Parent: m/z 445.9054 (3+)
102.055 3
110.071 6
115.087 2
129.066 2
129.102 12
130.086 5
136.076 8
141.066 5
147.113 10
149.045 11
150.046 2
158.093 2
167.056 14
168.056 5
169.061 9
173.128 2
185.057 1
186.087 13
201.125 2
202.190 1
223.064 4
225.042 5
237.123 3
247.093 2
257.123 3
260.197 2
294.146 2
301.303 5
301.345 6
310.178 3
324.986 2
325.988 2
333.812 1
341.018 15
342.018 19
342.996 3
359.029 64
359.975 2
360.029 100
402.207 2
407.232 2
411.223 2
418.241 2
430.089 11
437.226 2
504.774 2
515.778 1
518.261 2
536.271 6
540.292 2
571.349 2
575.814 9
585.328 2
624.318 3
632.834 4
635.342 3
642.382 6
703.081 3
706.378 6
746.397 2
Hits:
  ANAARAQLETYK (prob. 0.99)
Formula: C57H94N18O19
Mass error: +0.1 ppm
Intensity explained: 21%
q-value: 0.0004
Taxon: Mus musculus
Observed mass: 1334.694 Da
Annotated peaks: 147.113 [y1], 310.178 [y2], 411.223 [y3], 504.774 [y8++], 540.292 [y9++], 575.814 [y10++], 632.834 [y11++], 186.087 [b2], 257.123 [b3], 129.102 [y1-H2O], 130.086 [y1-NH3], 635.342 [y5-H2O], 624.318 [y11-NH3++], 169.061 [b2-NH3], 158.093 [a2], 102.055 [imm E], 136.076 [imm Y]

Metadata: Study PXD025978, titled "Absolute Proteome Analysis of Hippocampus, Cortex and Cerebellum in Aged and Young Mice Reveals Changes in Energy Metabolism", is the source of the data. Sample: Mus musculus. For digestion, trypsin was used. Note that the data were acquired on Q Exactive HF with HCD fragmentation.